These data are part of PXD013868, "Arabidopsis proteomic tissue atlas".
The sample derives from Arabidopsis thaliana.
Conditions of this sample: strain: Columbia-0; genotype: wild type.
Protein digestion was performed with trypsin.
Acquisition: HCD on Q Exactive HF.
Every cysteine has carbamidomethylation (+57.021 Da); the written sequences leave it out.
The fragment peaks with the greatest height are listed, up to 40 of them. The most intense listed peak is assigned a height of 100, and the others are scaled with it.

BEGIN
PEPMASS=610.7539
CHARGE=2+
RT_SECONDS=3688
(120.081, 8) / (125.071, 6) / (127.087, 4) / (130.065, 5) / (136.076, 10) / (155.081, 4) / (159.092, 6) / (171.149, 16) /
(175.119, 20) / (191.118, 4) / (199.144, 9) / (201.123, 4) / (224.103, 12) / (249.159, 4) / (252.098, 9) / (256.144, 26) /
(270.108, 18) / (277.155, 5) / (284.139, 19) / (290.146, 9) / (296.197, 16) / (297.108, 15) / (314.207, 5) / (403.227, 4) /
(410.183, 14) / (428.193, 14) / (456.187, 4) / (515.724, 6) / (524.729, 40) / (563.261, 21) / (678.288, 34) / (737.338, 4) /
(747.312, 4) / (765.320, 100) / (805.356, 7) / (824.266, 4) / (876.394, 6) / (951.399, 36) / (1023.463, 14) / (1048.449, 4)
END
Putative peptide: DGPWSDCIDR
Conf.: 0.99
Molecular formula: C50H73N15O19S; Theoretical neutral mass: 1219.4928 Da; Mass error: +0.4 ppm; Measured neutral mass: 1219.493 Da; Order taken from the database: D1-G2
Peaks accounted for: [(175.119, "y1"), (290.146, "y2"), (403.227, "y3"), (563.261, "y4"), (678.288, "y5"), (765.320, "y6"), (951.399, "y7"), (1048.449, "y8"), (524.729, "y8^2"), (270.108, "b3"), (456.187, "b4"), (747.312, "y6-H2O"), (515.724, "y8-H2O^2"), (252.098, "b3-H2O"), (428.193, "a4"), (127.087, "internal GP-CO"), (155.081, "internal GP"), (256.144, "internal PW-CO"), (284.139, "internal PW"), (159.092, "imm(W)")]